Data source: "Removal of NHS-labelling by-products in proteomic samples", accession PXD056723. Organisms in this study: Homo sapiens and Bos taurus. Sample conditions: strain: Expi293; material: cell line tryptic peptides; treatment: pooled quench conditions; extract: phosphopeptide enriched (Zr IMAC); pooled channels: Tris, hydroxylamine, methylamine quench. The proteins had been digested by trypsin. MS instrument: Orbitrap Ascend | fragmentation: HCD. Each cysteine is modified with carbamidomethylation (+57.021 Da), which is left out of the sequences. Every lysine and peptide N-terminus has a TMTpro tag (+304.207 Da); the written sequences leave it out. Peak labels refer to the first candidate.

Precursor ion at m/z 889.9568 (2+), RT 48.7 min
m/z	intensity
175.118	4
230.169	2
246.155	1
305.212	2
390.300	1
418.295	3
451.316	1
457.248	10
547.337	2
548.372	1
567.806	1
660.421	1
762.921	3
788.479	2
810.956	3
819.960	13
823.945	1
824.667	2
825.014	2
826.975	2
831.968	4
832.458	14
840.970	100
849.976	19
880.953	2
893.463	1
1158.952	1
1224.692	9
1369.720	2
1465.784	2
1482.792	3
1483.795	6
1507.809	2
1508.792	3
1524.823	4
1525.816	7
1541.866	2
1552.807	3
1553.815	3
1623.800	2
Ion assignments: y1 +R (175.12) | y2 +A (246.16) | y4 +PN (457.25) | b1 +L (418.30) | b2 +E (547.34) | b3 +L (660.42) | b4 +Q (788.48) | y9-H3PO4 (893.46) | y11-H3PO4²⁺ (567.81) | b9-H3PO4 (1224.69) | a1 (390.30) | prec-H3PO4²⁺ (840.97) | prec-H2O²⁺ (880.95) | cleaved tag (305.21)
Call: LELQGPRGS[Phospho]PNAR
Conf.: 99%
Modifications: phosphorylation on S9 | Elemental formula: C66[13C]7H125N22[15N]2O25P | Neutral mass: 1777.899 Da | Residues whose order the peaks leave open: G5-S9, P10-N11